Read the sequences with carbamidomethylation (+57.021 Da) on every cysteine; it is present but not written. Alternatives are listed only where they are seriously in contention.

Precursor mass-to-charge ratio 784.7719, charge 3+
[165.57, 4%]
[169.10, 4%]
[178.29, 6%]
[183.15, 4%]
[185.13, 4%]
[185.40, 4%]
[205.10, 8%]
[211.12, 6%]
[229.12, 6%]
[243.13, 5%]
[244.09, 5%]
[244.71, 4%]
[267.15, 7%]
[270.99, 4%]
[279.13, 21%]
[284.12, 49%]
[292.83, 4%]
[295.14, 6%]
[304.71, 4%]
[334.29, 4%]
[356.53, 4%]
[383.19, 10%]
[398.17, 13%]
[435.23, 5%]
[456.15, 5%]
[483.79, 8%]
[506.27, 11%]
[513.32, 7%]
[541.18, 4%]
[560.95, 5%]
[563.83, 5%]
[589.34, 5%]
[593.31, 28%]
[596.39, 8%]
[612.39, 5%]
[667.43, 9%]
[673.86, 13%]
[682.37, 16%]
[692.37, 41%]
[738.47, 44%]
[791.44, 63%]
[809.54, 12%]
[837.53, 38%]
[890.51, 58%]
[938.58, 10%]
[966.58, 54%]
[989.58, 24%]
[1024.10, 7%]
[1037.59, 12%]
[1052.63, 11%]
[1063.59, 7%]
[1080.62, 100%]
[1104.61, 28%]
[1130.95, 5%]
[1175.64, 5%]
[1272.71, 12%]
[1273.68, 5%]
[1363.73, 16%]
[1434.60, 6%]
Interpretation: LAARAIAAVENPADVVVVSARPY
Confidence: 99%
Calculated monoisotopic mass: 2351.2961 Da
Error: -1.0 ppm
Intensity explained: 85%
Cleavages seen: 17 of 22
Protein: Small ribosomal subunit protein uS2 (rps-0, P46769)
Protein positions: 60-82
Organism: Caenorhabditis elegans
Order taken from the database: L1-A2, A3-I6, P22-Y23
Assigned peaks: 279.13: y2; 435.23: y3; 506.27: y4; 593.31: y5; 692.37: y6; 791.44: y7; 890.51: y8; 989.58: y9; 1104.61: y10; 1175.64: y11; 1272.71: y12; 185.13: b2; 596.39: b6; 667.43: b7; 738.47: b8; 837.53: b9; 966.58: b10; 483.79: b10²⁺; 1080.62: b11; 589.34: b12²⁺; 1363.73: b14; 682.37: b14²⁺; 1037.59: b21²⁺; 1063.59: b11-NH3; 673.86: b14-NH3²⁺; 809.54: a9; 938.58: a10; 1052.63: a11; 169.10: internal PA; 229.12: internal VE; 244.09: internal EN; 284.12: internal PAD; 383.19: internal PADV; 398.17: internal NPAD

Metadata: The sample is from Caenorhabditis elegans. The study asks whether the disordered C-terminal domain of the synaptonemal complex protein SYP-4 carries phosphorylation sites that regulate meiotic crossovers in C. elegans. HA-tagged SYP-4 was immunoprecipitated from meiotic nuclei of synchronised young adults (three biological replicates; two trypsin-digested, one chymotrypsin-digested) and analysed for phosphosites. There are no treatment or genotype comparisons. Sample details: strain: syp-4::ha(ie29); gfp::cosa-1(meIs8); genotype: HA-tagged SYP-4, GFP-tagged COSA-1; material: meiotic nuclei from germline; time: young adult (48 hours after L1); medium: peptone-enriched nematode growth medium with E. coli OP50; treatment: bait: anti-HA antibody (SYP-4::HA); extract: anti-HA immunoprecipitation, in-gel digestion. Cleavage enzyme: chymotrypsin.